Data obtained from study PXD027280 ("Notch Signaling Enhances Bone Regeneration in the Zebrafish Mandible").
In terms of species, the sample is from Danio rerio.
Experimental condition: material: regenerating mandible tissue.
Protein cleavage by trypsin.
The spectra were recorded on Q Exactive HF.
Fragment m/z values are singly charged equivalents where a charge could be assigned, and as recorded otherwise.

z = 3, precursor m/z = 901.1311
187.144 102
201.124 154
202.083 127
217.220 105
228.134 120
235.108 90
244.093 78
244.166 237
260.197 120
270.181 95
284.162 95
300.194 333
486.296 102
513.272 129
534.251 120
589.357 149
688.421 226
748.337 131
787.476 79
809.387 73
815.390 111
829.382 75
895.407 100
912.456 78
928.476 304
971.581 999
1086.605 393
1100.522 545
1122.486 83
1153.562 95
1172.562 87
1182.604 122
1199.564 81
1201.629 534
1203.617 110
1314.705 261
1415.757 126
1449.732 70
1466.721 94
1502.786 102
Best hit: VAVQDTSNLGDVSTLDDPSVVSEIIK (0.99)
Elemental formula: C115H193N29O45; Intensity explained: 67%; Protein: Acetyl-coenzyme A synthetase (acss1, F1QYS7); Taxon: Danio rerio; Precursor neutral mass: 2700.371 Da
Identified fragments: 187.144 y3(2+); 202.083 int(SN); 228.134 int(VQ); 244.093 int(QD); 260.197 y2; 270.181 b3; 284.162 int(PSV); 486.296 y9(2+); 513.272 b5; 589.357 y5; 688.421 y6; 815.390 b8; 928.476 b9; 971.581 y9; 1086.605 y10; 1100.522 b11; 1201.629 y11; 1314.705 y12; 1415.757 y13; 1502.786 y14